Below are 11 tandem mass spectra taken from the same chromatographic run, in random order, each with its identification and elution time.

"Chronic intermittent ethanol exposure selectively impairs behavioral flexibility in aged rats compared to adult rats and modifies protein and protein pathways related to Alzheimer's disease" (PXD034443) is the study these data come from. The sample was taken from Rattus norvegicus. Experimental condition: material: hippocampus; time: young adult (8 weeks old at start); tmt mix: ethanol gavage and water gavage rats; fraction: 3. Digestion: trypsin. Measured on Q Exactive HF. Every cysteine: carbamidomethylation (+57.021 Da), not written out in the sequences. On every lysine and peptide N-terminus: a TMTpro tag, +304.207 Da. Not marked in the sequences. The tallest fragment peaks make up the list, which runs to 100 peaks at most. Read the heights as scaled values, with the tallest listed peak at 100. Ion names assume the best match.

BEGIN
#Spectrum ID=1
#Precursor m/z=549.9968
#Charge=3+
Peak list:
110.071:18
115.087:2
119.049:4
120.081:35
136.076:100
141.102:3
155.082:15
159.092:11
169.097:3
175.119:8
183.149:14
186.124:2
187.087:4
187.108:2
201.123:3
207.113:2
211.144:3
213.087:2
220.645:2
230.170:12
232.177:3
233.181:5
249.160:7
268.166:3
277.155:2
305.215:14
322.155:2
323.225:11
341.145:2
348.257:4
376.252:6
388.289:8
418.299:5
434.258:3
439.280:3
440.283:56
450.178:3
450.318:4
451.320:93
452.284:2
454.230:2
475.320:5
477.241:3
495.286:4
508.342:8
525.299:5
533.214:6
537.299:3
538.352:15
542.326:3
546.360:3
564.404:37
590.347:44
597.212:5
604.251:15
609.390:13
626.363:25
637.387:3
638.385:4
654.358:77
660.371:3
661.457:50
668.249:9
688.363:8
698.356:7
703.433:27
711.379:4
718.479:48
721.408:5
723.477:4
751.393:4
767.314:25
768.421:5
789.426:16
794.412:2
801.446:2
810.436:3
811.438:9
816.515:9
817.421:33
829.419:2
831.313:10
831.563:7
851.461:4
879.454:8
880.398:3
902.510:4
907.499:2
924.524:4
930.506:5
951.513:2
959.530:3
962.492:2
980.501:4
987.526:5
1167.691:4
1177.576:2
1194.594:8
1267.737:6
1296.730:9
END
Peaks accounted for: y1 +K (451.32) | y2 +L (564.40) | y3 +P (661.46) | y4 +G (718.48) | y5 +L (831.56) | b2 +YW (654.36) | b3 +Y (817.42) | b4 +L (930.51) | b5 +G (987.53) | a1 (440.28) | a2 (626.36) | a3 (789.43) | a4 (902.51) | a5 (959.53) | int GP (155.08) | int PL-CO (183.15) | int PL (211.14) | int YL-CO (249.16) | int LGP (268.17) | int YL (277.16) | immonium Y (136.08) | immonium W (159.09) | cleaved tag (305.22)
Interpretation: YWYLGPLK, 0.99
Elution time: 79.0 minutes

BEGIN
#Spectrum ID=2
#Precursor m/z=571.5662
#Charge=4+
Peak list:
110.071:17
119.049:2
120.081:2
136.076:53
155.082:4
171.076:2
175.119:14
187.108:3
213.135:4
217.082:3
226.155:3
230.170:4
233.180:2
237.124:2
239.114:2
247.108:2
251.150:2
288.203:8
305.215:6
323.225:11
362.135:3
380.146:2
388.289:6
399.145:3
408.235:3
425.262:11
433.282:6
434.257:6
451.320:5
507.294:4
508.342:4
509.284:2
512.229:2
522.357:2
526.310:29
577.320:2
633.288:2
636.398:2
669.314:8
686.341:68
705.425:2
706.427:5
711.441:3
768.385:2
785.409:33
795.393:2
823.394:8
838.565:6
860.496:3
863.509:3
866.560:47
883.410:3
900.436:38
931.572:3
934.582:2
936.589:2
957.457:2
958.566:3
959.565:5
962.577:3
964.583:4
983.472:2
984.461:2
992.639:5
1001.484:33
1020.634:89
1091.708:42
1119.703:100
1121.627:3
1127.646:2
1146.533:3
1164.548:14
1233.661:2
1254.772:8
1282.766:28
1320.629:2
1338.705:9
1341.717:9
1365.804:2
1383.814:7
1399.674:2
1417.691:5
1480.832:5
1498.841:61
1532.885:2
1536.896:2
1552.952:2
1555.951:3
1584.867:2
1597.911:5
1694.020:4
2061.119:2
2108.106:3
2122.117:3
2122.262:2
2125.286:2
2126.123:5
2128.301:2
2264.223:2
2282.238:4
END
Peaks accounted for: y1 +R (175.12) | y2 +I (288.20) | y3 +H (425.26) | y3++ (213.14) | y4 +T (526.31) | y5 +C (686.34) | y6 +V (785.41) | y7 +D (900.44) | y8 +T (1001.48) | y9 +Y (1164.55) | y11 +GV (1320.63) | y12 +P (1417.69) | b1 +E (434.26) | b2 +K (866.56) | b4 +PG (1020.63) | b5 +V (1119.70) | b6 +Y (1282.77) | b7 +T (1383.81) | b8 +D (1498.84) | b9 +V (1597.91) | y3-NH3 (408.24) | y4-NH3 (509.28) | y5-NH3 (669.31) | y6-NH3 (768.39) | y7-NH3 (883.41) | y8-H2O (983.47) | y8-NH3 (984.46) | y9-H2O (1146.53) | y12-H2O (1399.67) | b7-H2O (1365.80) | b8-H2O (1480.83) | a2 (838.57) | a4 (992.64) | a5 (1091.71) | a6 (1254.77) | int PG (155.08) | int TD (217.08) | int TH (239.11) | int HI (251.15) | int YTD-H2O (362.14) | int YTD (380.15) | int CTH (399.15) | int CTHI (512.23) | int PGVYTD (633.29) | immonium H (110.07) | immonium Y (136.08) | cleaved tag (305.22)
Interpretation: EKPGVYTDVCTHIR, 0.99
Elution time: 51.0 minutes

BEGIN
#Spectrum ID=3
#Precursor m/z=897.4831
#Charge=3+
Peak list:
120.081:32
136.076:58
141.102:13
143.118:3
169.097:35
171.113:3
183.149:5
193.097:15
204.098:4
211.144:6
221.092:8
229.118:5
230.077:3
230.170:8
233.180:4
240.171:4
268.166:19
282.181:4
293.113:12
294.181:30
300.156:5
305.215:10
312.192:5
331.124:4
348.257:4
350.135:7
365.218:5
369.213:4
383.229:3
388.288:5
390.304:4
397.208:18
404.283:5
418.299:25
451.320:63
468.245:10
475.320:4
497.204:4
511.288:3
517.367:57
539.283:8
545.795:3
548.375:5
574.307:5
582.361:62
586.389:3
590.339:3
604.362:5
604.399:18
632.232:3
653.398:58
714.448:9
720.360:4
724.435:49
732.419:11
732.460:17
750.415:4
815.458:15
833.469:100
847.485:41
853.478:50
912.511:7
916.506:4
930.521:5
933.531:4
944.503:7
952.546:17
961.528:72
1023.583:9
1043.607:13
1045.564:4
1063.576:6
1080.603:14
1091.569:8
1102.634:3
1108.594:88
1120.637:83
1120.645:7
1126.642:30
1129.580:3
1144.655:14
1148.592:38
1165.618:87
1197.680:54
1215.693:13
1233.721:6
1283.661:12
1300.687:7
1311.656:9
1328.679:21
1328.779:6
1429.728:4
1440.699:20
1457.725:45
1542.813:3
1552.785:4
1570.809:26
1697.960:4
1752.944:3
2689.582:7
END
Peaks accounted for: y1 +K (451.32) | y2 +M (582.36) | y3 +A (653.40) | y4 +A (724.44) | y5 +E (853.48) | y6 +V (952.55) | y7 +A (1023.58) | y8 +P (1120.64) | y9 +L (1233.72) | b1 +L (418.30) | b2 +V (517.37) | b3 +S (604.40) | b4 +Q (732.46) | b5 +D (847.49) | b6 +N (961.53) | b7 +F (1108.59) | b8 +G (1165.62) | b9 +Y (1328.68) | b10 +E (1457.73) | b11 +L (1570.81) | y8-H2O (1102.63) | b3-H2O (586.39) | b4-H2O (714.45) | b6-NH3 (944.50) | b7-NH3 (1091.57) | b8-NH3 (1148.59) | b9-NH3 (1311.66) | b10-NH3 (1440.70) | b11-H2O (1552.79) | a1 (390.30) | a6 (933.53) | a7 (1080.60) | a9 (1300.69) | a10 (1429.73) | a11 (1542.81) | int PA-CO (141.10) | int AV-CO (143.12) | int PA (169.10) | int AV (171.11) | int LP-CO (183.15) | int GY-CO (193.10) | int LP (211.14) | int GY (221.09) | int VE (229.12) | int DN (230.08) | int PAV (268.17) | int LPA (282.18) | int YE (293.11) | int AVE (300.16) | int SQD (331.12) | int GYE (350.14) | int PAVE (397.21) | int PAVEA (468.25) | int FGYE (497.20) | int PAVEAA (539.28) | immonium F (120.08) | immonium Y (136.08) | cleaved tag (305.22)
Interpretation: LVSQDNFGYELPAVEAAMK, 0.99
Elution time: 102.2 minutes

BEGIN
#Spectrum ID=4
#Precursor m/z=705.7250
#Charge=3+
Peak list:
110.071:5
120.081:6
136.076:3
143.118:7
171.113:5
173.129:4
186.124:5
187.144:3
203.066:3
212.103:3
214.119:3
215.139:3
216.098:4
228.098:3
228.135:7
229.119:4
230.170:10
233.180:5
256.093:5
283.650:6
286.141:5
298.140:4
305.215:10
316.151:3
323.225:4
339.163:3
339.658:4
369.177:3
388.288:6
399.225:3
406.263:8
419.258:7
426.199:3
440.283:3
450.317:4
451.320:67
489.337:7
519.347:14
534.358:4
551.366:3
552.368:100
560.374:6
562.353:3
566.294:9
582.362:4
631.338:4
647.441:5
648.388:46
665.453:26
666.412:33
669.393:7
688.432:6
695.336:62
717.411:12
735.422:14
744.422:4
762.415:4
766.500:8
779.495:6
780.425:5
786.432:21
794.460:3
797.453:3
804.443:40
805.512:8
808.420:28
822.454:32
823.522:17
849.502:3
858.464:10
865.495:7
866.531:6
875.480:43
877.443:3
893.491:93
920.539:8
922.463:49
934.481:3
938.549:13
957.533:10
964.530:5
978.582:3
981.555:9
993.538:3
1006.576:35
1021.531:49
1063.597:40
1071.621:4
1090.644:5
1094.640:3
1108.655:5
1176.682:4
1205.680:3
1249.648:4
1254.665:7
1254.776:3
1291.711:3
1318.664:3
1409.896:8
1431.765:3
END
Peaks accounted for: y1 +K (451.32) | y2 +T (552.37) | y3 +N (666.41) | y4 +L (779.50) | y5 +S (866.53) | y6 +D (981.56) | y7 +L (1094.64) | b1 +N (419.26) | b2 +M[Oxidation] (566.29) | b3 +E (695.34) | b4 +L (808.42) | b5 +N (922.46) | b6 +V (1021.53) | b8 +LD (1249.65) | y2-H2O (534.36) | y5-NH3 (849.50) | y6-NH3 (964.53) | y8-NH3 (1176.68) | b3-CH4SO (631.34) | b4-CH4SO (744.42) | b5-CH4SO (858.46) | b6-CH4SO (957.53) | b9-H2O (1318.66) | a4 (780.43) | a6 (993.54) | int NV-CO (186.12) | int DS (203.07) | int NV (214.12) | int NT (216.10) | int LN (228.14) | int LD (229.12) | int LDS-H2O (298.14) | int LDS (316.15) | cleaved tag (305.22)
Interpretation: NM[Oxidation]ELNVLDSLNTK, 0.99
Elution time: 88.6 minutes

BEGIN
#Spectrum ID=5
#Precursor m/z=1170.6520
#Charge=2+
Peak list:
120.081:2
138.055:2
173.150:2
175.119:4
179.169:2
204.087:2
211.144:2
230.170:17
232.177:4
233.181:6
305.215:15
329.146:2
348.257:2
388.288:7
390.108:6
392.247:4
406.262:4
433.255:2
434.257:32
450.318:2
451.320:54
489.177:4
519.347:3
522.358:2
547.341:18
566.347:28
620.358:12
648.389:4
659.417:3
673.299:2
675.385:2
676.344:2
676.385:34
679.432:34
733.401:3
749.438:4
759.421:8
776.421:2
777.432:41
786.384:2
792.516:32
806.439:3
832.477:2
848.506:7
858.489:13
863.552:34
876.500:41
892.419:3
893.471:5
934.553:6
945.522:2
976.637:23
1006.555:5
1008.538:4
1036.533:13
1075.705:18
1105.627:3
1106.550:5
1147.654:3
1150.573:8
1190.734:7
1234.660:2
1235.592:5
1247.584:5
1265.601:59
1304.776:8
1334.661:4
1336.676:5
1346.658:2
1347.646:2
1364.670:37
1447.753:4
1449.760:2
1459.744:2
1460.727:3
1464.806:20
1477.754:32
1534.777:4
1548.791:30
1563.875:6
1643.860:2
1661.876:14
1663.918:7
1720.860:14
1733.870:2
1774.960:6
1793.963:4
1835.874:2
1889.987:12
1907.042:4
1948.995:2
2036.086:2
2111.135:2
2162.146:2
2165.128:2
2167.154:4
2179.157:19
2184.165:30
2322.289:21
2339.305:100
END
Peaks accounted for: y1 +K (451.32) | y2 +D (566.35) | y3 +L (679.43) | y4 +L (792.52) | y5 +A (863.55) | y6 +L (976.64) | y7 +V (1075.71) | y8 +D (1190.73) | y9 +N (1304.78) | y10 +C (1464.81) | y11 +V (1563.88) | y13 +ET (1793.96) | y14 +L (1907.04) | b1 +E (434.26) | b2 +L (547.34) | b3 +E (676.39) | b4 +T (777.43) | b5 +V (876.50) | b6 +C (1036.53) | b7 +N (1150.57) | b8 +D (1265.60) | b9 +V (1364.67) | b10 +L (1477.75) | b11 +A (1548.79) | b12 +L (1661.88) | b13 +L (1774.96) | b14 +D (1889.99) | y14-NH3++ (945.52) | b4-H2O (759.42) | b5-H2O (858.49) | b8-H2O (1247.58) | b9-H2O (1346.66) | b9-NH3 (1347.65) | b10-H2O (1459.74) | b10-NH3 (1460.73) | b12-H2O (1643.86) | a1 (406.26) | a2 (519.35) | a3 (648.39) | a4 (749.44) | a5 (848.51) | a6 (1008.54) | a9 (1336.68) | a10 (1449.76) | int NDV (329.15) | int CND (390.11) | int VCND (489.18) | cleaved tag (305.22)
Interpretation: ELETVCNDVLALLDK, 0.99
Elution time: 107.0 minutes

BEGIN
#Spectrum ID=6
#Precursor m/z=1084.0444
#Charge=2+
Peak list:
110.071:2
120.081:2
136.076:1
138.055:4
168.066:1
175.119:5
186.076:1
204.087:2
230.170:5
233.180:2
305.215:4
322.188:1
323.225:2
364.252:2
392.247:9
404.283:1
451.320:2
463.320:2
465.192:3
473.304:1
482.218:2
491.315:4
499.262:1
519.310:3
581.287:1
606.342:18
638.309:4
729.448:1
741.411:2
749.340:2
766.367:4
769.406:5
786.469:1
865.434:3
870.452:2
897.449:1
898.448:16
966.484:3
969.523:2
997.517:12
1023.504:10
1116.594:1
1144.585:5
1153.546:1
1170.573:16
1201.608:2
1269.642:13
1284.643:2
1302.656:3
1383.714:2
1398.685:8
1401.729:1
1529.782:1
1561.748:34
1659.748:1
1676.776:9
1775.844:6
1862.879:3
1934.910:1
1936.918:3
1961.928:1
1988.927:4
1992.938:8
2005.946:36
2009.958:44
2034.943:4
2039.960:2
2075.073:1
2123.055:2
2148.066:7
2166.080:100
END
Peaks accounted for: y1 +R (175.12) | y2 +F (322.19) | y3 +C (482.22) | y4 +V (581.29) | y5 +G (638.31) | y6 +Q (766.37) | y7 +V (865.43) | y8 +T (966.48) | y9 +G (1023.50) | y10 +F (1170.57) | y11 +V (1269.64) | y12 +E (1398.69) | y13 +Y (1561.75) | y14 +D (1676.78) | y15 +V (1775.84) | b1 +S (392.25) | b2 +V (491.32) | b3 +D (606.34) | b4 +Y (769.41) | b5 +E (898.45) | b6 +V (997.52) | b7 +F (1144.59) | b8 +G (1201.61) | b9 +T (1302.66) | b10 +V (1401.73) | b11 +Q (1529.78) | y3-NH3 (465.19) | y6-NH3 (749.34) | y10-NH3 (1153.55) | y14-NH3 (1659.75) | b2-H2O (473.30) | b9-H2O (1284.64) | b10-H2O (1383.71) | a1 (364.25) | a2 (463.32) | a4 (741.41) | a5 (870.45) | a6 (969.52) | a7 (1116.59) | immonium F (120.08) | immonium Y (136.08) | cleaved tag (305.22)
Interpretation: SVDYEVFGTVQGVCFR, 0.99
Elution time: 95.3 minutes

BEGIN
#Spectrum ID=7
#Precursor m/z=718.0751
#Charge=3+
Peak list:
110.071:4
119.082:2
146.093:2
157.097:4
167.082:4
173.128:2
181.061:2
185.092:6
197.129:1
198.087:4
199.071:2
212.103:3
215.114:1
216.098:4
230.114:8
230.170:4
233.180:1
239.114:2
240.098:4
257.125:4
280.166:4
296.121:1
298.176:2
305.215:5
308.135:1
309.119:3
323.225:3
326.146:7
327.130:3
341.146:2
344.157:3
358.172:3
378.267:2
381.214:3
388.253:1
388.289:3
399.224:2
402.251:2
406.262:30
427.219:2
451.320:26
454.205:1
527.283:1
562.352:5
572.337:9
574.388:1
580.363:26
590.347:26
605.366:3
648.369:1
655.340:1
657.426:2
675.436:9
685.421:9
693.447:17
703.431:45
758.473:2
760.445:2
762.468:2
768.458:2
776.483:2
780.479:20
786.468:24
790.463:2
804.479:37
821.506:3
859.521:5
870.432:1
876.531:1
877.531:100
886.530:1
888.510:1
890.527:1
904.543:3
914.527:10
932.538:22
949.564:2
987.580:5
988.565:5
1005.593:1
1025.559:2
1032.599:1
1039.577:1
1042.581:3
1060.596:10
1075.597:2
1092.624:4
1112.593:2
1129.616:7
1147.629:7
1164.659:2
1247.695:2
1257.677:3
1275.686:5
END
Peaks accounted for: y1 +K (451.32) | y2 +E (580.36) | y3 +L (693.45) | y4 +S (780.48) | y5 +P (877.53) | y6 +Q (1005.59) | y7 +S (1092.62) | b1 +T (406.26) | b3 +PS (590.35) | b4 +L (703.43) | b5 +T (804.48) | b6 +Q (932.54) | b7 +Q (1060.60) | b8 +S (1147.63) | b9 +Q (1275.69) | y3-H2O (675.44) | y4-H2O (762.47) | y5-H2O (859.52) | y6-H2O (987.58) | y6-NH3 (988.57) | y7-NH3 (1075.60) | b3-H2O (572.34) | b4-H2O (685.42) | b5-H2O (786.47) | b6-H2O (914.53) | b7-H2O (1042.58) | b8-H2O (1129.62) | b9-H2O (1257.68) | a1 (378.27) | a3 (562.35) | a5 (776.48) | a6 (904.54) | a7 (1032.60) | a9 (1247.70) | int PS-CO (157.10) | int PS-H2O (167.08) | int PS (185.09) | int QS-H2O (198.09) | int TQ-H2O (212.10) | int QS (216.10) | int TQ (230.11) | int QQ (257.13) | int PSL-H2O (280.17) | int PSL (298.18) | int QQS-H2O (326.15) | int QQS (344.16) | int TQQ (358.17) | int PSLT (399.22) | int PSLE (427.22) | int PSLTQ (527.28) | int PSLTQQ (655.34) | cleaved tag (305.22)
Interpretation: TPSLTQQSQPSLEK, 0.99
Elution time: 66.2 minutes

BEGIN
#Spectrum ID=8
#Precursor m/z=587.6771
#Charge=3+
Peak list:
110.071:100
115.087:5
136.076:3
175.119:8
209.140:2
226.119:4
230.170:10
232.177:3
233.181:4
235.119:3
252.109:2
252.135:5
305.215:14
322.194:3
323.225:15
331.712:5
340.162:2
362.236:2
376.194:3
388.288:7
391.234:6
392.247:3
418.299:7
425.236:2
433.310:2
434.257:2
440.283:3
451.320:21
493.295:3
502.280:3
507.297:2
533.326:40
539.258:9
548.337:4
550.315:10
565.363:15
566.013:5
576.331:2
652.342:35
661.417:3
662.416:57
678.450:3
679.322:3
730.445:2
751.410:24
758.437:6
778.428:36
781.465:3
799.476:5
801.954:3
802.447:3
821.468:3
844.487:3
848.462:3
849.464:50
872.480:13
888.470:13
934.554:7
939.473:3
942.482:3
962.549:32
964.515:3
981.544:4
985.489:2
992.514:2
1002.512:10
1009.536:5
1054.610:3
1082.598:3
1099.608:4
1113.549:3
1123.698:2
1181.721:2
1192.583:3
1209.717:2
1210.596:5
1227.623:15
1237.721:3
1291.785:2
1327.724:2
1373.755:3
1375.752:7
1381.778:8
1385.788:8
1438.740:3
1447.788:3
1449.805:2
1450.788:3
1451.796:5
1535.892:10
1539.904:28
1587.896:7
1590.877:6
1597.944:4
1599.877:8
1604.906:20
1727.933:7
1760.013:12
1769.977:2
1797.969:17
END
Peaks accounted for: y1 +K (451.32) | y2 +N (565.36) | y3 +P (662.42) | y3++ (331.71) | y4 +H (799.48) | b1 +S (392.25) | b2 +T (493.30) | b3 +G (550.32) | b5 +ID (778.43) | b6 +A (849.46) | b7 +I (962.55) | b8 +H (1099.61) | y1-H2O (433.31) | y2-NH3 (548.34) | y4-H2O (781.47) | a6 (821.47) | a7 (934.55) | immonium H (110.07) | cleaved tag (305.22)
Interpretation: STGIDAIHPNK, 0.99
Further peaks fit a co-eluting peptide: LDPQNHVLYSNR (3+), giving y1 (175.12) | y3 (376.19) | b2 (533.33) | y4 (539.26) | y5 (652.34) | y6 (751.41) | b4 (758.44) | b5 (872.48) | y7 (888.47) | y8 (1002.51) | b6 (1009.54) | y10 (1227.62)
Elution time: 49.7 minutes

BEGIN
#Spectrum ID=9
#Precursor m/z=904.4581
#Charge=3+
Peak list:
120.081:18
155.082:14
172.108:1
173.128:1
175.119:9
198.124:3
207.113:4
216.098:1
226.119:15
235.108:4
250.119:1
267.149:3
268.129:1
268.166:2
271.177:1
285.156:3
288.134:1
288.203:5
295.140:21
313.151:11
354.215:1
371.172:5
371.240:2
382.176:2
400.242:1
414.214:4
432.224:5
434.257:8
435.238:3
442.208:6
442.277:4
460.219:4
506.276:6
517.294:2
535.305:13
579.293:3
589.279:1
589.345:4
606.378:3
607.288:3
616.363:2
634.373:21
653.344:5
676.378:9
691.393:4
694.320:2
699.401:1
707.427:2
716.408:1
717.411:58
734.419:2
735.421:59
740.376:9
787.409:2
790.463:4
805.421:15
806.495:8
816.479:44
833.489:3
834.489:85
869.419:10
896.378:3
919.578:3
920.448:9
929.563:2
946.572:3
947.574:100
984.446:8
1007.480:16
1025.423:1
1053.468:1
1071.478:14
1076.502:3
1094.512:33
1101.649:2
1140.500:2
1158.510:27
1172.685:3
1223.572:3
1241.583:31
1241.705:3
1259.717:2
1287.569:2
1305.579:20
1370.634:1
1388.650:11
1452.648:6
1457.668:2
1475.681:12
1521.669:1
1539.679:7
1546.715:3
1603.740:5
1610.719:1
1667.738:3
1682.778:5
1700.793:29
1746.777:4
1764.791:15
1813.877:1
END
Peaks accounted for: y1 +R (175.12) | y2 +I (288.20) | y3 +M[Oxidation] (435.24) | y4 +A (506.28) | y5 +F (653.34) | y6 +S (740.38) | y7 +E (869.42) | y8 +D (984.45) | y9 +S (1071.48) | y10 +S (1158.51) | y11 +F (1305.58) | y12 +F (1452.65) | y13 +S (1539.68) | y14 +A (1610.72) | y15 +G (1667.74) | y16 +P (1764.79) | b1 +E (434.26) | b2 +T (535.31) | b3 +V (634.37) | b4 +T (735.42) | b5 +V (834.49) | b6 +L (947.57) | b8 +PG (1101.65) | b9 +A (1172.69) | b10 +S (1259.72) | y2-NH3 (271.18) | y3-CH4SO (371.24) | y4-CH4SO (442.28) | y5-CH4SO (589.35) | y6-CH4SO (676.38) | y7-CH4SO (805.42) | y8-CH4SO (920.45) | y9-CH4SO (1007.48) | y9-H2O (1053.47) | y10-CH4SO (1094.51) | y10-H2O (1140.50) | y11-CH4SO (1241.58) | y11-H2O (1287.57) | y12-CH4SO (1388.65) | y13-CH4SO (1475.68) | y13-H2O (1521.67) | y14-CH4SO (1546.72) | y15-CH4SO (1603.74) | y16-CH4SO (1700.79) | y16-H2O (1746.78) | y17-CH4SO (1813.88) | b2-H2O (517.29) | b3-H2O (616.36) | b4-H2O (717.41) | b5-H2O (816.48) | b6-H2O (929.56) | b10-H2O (1241.71) | a3 (606.38) | a4 (707.43) | a5 (806.50) | a6 (919.58) | int PG (155.08) | int SF-CO (207.11) | int GAS (216.10) | int PGA (226.12) | int SF (235.11) | int LPG (268.17) | int PGAS (313.15) | int SFF (382.18) | int PGASF (460.22) | int PGASFF (607.29) | immonium F (120.08)
Interpretation: ETVTVLPGASFFSSDESFAM[Oxidation]IR, 0.99
Elution time: 104.5 minutes

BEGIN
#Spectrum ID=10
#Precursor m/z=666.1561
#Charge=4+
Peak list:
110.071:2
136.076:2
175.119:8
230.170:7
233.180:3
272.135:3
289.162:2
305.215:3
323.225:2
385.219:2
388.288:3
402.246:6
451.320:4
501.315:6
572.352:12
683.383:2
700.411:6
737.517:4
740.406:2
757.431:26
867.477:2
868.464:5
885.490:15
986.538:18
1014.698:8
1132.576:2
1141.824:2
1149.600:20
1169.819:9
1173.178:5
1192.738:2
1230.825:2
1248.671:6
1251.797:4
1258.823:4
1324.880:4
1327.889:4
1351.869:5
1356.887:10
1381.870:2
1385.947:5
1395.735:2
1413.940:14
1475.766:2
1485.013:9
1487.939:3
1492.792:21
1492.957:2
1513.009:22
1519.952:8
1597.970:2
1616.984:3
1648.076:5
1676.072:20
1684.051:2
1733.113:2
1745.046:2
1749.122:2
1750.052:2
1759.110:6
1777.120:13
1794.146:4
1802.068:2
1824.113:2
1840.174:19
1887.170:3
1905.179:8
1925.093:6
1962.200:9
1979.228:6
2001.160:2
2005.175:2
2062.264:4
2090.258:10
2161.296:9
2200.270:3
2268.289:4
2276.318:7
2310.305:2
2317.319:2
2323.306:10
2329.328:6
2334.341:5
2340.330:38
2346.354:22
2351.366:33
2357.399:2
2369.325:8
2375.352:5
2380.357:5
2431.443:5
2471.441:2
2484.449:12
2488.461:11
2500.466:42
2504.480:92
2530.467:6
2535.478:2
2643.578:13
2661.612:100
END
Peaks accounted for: y1 +R (175.12) | y2 +N (289.16) | y3 +L (402.25) | y4 +V (501.32) | y5 +A (572.35) | y6 +Q (700.41) | y7 +G (757.43) | y8 +Q (885.49) | y9 +T (986.54) | y10 +Y (1149.60) | y11 +V (1248.67) | y12 +F (1395.74) | y13 +P (1492.79) | y14 +K (1925.09) | b1 +K (737.52) | b2 +K (1169.82) | b4 +PF (1413.94) | b5 +V (1513.01) | b6 +Y (1676.07) | b7 +T (1777.12) | b8 +Q (1905.18) | b9 +G (1962.20) | b10 +Q (2090.26) | b11 +A (2161.30) | y2-NH3 (272.14) | y3-NH3 (385.22) | y6-NH3 (683.38) | y7-NH3 (740.41) | y8-NH3 (868.46) | y10-NH3 (1132.58) | y13-NH3 (1475.77) | b7-H2O (1759.11) | b8-H2O (1887.17) | a2 (1141.82) | a4 (1385.95) | a5 (1485.01) | a6 (1648.08) | a7 (1749.12) | a10 (2062.26) | parent (2661.61) | immonium Y (136.08) | cleaved tag (305.22)
Interpretation: KKPFVYTQGQAVLNR, 0.99
Elution time: 60.5 minutes

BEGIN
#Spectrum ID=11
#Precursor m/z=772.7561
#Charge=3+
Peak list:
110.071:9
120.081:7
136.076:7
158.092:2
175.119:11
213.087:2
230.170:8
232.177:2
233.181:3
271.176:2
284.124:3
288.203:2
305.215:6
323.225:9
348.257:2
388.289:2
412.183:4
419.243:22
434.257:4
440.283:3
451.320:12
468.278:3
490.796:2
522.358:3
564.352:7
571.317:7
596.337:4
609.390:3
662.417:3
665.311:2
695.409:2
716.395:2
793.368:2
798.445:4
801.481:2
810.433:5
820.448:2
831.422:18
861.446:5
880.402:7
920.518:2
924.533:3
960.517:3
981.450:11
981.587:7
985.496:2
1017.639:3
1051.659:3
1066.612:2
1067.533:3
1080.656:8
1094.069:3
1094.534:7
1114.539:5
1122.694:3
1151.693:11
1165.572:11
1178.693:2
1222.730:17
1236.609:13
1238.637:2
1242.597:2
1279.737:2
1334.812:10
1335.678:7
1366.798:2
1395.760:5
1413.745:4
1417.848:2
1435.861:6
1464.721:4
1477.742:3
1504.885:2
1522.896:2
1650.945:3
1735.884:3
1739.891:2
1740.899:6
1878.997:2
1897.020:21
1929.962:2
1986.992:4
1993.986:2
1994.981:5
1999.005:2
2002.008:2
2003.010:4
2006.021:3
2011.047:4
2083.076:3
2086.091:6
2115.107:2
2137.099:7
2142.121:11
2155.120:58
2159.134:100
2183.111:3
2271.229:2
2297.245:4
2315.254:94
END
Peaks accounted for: y1 +R (175.12) | y2 +L (288.20) | y3 +M (419.24) | y5 +MD (665.31) | y6 +Q (793.37) | y7 +S (880.40) | y8 +T (981.45) | y9 +L (1094.53) | y10 +A (1165.57) | y11 +A (1236.61) | y12 +V (1335.68) | y13 +E (1464.72) | y14 +K (1897.02) | b3 +DKE (981.59) | b4 +V (1080.66) | b5 +A (1151.69) | b6 +A (1222.73) | y1-NH3 (158.09) | y2-NH3 (271.18) | y14-H2O (1879.00) | b13-H2O (2011.05) | cleaved tag (305.22)
Interpretation: DKEVAALTSQMDMLR, 0.99
Elution time: 85.6 minutes